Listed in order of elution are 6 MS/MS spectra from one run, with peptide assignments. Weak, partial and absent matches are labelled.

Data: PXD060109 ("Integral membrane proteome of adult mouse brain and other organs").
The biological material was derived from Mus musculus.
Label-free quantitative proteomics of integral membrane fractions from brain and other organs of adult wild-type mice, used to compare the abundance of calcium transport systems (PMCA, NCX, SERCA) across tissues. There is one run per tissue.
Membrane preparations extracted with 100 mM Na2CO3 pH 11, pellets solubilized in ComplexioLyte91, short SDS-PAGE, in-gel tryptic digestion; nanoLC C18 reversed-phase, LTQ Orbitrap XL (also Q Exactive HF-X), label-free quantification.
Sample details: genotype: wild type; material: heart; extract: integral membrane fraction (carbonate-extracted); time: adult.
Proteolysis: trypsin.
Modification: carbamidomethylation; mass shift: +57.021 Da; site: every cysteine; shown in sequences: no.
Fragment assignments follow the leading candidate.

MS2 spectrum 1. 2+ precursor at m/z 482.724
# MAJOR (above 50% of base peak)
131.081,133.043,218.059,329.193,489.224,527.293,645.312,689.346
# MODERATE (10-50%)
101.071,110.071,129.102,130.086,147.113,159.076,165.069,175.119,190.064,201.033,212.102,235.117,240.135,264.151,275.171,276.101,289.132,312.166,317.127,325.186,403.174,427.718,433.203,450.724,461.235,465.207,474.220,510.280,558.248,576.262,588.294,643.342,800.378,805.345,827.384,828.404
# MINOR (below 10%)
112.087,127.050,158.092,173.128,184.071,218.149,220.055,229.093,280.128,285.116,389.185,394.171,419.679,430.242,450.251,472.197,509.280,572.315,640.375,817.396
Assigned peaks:
147.11  y1 +K
218.15  y2 +A
275.17  y3 +G
461.24  y5 +GE
576.26  y6 +S(+27.99)
689.35  y7 +L
276.10  b2 +M(+15.99)Q
389.19  b3 +L
129.10  y1-H2O
130.09  y1-NH3
558.25  y6-H2O
800.38  y8-NH3
212.10  b2-CH4SO
325.19  b3-CH4SO
450.72  precursor-CH4SO++
101.07  immonium Q
Hits:
1. M(+15.99)QLS(+27.99)GEGAK (prob. 0.90)
Explained intensity: 26%; Cleavages seen: 6 of 8; Taxon: Mus musculus; Measured neutral mass: 963.433 Da

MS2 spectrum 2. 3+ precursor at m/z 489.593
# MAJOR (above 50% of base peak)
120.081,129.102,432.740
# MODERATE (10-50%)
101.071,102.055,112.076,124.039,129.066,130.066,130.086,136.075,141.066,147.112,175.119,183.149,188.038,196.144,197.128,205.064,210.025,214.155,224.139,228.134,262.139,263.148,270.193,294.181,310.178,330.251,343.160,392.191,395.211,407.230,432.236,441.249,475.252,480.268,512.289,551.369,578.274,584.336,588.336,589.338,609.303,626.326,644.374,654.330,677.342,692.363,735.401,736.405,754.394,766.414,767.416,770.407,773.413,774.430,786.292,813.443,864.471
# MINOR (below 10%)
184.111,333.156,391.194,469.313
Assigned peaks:
147.11  y1 +K
294.18  y2 +F
441.25  y3 +F
512.29  y4 +A
626.33  y5 +N
754.39  y7 +GA
469.31  b4
584.34  b5 +D
770.41  b7 +EG
129.10  y1-H2O
130.09  y1-NH3
609.30  y5-NH3
333.16  int NAF
343.16  int AK(+27.99)D
102.06  immonium E
120.08  immonium F
Hits:
1. KIAK(+27.99)DEGANAFFK (prob. 0.65)
2. K(+27.99)IAKDEGANAFFK (prob. 0.15)
3. (+27.99)-KIAKDEGANAFFK (prob. 0.10)
The fragments leave the site open.
Taxon: Mus musculus; Measured neutral mass: 1465.757 Da

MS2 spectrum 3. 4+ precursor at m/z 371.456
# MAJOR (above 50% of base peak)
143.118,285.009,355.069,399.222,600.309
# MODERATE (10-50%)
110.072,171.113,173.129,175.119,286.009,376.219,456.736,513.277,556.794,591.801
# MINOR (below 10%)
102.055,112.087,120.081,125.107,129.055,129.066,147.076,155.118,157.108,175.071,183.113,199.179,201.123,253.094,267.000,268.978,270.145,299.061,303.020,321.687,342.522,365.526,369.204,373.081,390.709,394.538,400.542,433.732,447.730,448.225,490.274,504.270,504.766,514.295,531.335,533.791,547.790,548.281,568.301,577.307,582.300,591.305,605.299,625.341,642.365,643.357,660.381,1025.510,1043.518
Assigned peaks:
175.12  y1 +R
531.34  y4 +SIR
660.38  y5 +T(+27.99)
399.22  y6++ +H
456.74  y7++ +D
513.28  y8++ +L
342.52  y8+++
556.79  y9++ +S
600.31  y10++ +S
400.54  y10+++
171.11  b2 +GL
157.11  y1-H2O
642.37  y5-H2O
643.36  y5-NH3
321.69  y5-H2O++
390.71  y6-NH3++
447.73  y7-H2O++
448.23  y7-NH3++
504.27  y8-H2O++
504.77  y8-NH3++
547.79  y9-H2O++
548.28  y9-NH3++
591.31  y10-H2O++
591.80  y10-NH3++
143.12  a2
147.08  int SS-CO
173.13  int LS-CO
175.07  int SS
183.11  int LS-H2O
201.12  int LS
253.09  int DH
110.07  immonium H
112.09  immonium R-NH3
Hits:
1. GLLSSLDHT(+27.99)SIRR (prob. 0.75)
2. GLLSSLDHTS(+27.99)IRR (prob. 0.15)
The fragments leave the site open.
Taxon: Mus musculus; Measured neutral mass: 1481.795 Da

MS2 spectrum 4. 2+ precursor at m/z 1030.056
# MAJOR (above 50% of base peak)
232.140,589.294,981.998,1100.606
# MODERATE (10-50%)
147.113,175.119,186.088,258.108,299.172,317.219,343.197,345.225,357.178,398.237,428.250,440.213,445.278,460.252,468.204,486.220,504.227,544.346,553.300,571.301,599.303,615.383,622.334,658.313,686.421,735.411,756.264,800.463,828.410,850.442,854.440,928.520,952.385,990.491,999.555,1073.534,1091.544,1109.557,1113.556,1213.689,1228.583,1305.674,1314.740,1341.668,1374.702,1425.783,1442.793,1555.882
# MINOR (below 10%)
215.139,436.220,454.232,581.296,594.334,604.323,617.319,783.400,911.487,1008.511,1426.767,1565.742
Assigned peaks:
147.11  y1 +K
317.22  y3 +AV
445.28  y4 +Q
544.35  y5 +V
615.38  y6 +A
686.42  y7 +A
800.46  y8 +N
928.52  y9 +Q
999.56  y10 +A
1100.61  y11 +T
1213.69  y12 +I
1314.74  y13 +T
1442.79  y14 +Q
1555.88  y15 +L
504.23  b5
617.32  b6 +L
428.25  y4-NH3
911.49  y9-NH3
1425.78  y14-NH3
258.11  b3-H2O
357.18  b4-H2O
486.22  b5-H2O
599.30  b6-H2O
828.41  b8-H2O
299.17  int AVQ
343.20  int LQT
398.24  int VQAV
Hits:
1. TSSVT(+27.99)LQTITAQNAAVQAVK (prob. 0.90)
Explained intensity: 40%; Cleavages seen: 14 of 19; Taxon: Mus musculus; Measured neutral mass: 2058.097 Da

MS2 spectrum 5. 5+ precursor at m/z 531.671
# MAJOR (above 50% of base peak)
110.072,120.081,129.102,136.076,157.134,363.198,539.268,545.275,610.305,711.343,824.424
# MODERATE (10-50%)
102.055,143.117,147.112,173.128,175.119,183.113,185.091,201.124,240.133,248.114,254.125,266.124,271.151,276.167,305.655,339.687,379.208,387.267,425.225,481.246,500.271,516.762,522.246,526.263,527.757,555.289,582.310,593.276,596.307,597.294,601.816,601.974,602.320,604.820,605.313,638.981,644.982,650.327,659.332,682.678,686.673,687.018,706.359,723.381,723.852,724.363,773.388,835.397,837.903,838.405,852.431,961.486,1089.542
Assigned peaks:
175.12  y1 +R
276.17  y2 +T
363.20  y3 +S
526.26  y4 +Y
597.29  y5 +A
711.34  y6 +N
824.42  y7 +L
961.49  y8 +H
481.25  y8++
516.76  y9++ +A
1089.54  y10 +G
545.28  y10++
601.82  y11++ +I
659.33  y12++ +S(+27.99)
723.85  y13++ +E
773.39  y14++ +V
837.90  y15++ +E
271.15  b2 +NR
425.23  b4 +PG
539.27  b5 +N
610.31  b6 +A
305.66  b6++
723.38  b7 +L
852.43  b8 +E
555.29  b10++ +KE
604.82  b11++ +V
650.33  y12-H2O++
254.13  b2-NH3
522.25  b5-NH3
593.28  b6-NH3
706.36  b7-NH3
835.40  b8-NH3
596.31  b11-NH3++
582.31  a6
266.12  int GAH
379.21  int IGAH
500.27  int LEKE
102.06  immonium E
110.07  immonium H
136.08  immonium Y
602.32  y11++ isotope
838.41  y15++ isotope
Hits:
1. NRPGNALEKEVES(+27.99)IGAHLNAYSTR (prob. 0.90)
Explained intensity: 71%; Cleavages seen: 21 of 23; Taxon: Mus musculus; Measured neutral mass: 2653.319 Da

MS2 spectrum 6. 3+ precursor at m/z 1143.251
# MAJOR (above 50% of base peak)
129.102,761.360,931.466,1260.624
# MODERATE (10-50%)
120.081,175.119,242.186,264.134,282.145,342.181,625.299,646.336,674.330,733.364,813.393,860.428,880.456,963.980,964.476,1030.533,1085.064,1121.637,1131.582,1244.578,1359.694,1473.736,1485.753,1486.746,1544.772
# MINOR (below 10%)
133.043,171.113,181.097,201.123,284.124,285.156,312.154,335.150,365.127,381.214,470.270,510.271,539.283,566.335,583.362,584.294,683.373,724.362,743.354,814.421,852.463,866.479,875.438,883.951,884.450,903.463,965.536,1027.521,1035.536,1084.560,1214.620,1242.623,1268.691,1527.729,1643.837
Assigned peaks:
175.12  y1 +R
335.15  y2 +C
646.34  y5 +PTI
761.36  y6 +S(+27.99)
860.43  y7 +V
931.47  y8 +A
1030.53  y9 +V
1131.58  y10 +T
1260.62  y11 +E
1359.69  y12 +V
1473.74  y13 +N
1544.77  y14 +A
1643.84  y15 +V
242.19  b2 +LK
583.36  b5 +PPF
866.48  b8 +PAD
965.54  b9 +V
1121.64  b11 +GV
1268.69  b12 +F
1485.75  b14 +GC
1084.56  b21++
743.35  y6-H2O
1242.62  y11-H2O
566.34  b5-NH3
883.95  b17-H2O++
171.11  int VA
201.12  int TV
284.12  int PAD
285.16  int VAN
312.15  int VS(+27.99)P
342.18  int PPF
365.13  int FGC
510.27  int PPFPA
539.28  int PADVGV
625.30  int PPFPAD
120.08  immonium F
133.04  immonium C(cam)
884.45  b17-H2O++ isotope
1085.06  b21++ isotope
1486.75  b14 isotope
Hits:
1. LKPPFPADVGVFGCPTTVANVETVAVS(+27.99)PTICR (prob. 0.65)
2. LKPPFPADVGVFGCPTTVANVETVAVSPT(+27.99)ICR (prob. 0.20)
The fragments leave the site open.
Taxon: Mus musculus; Measured neutral mass: 3426.731 Da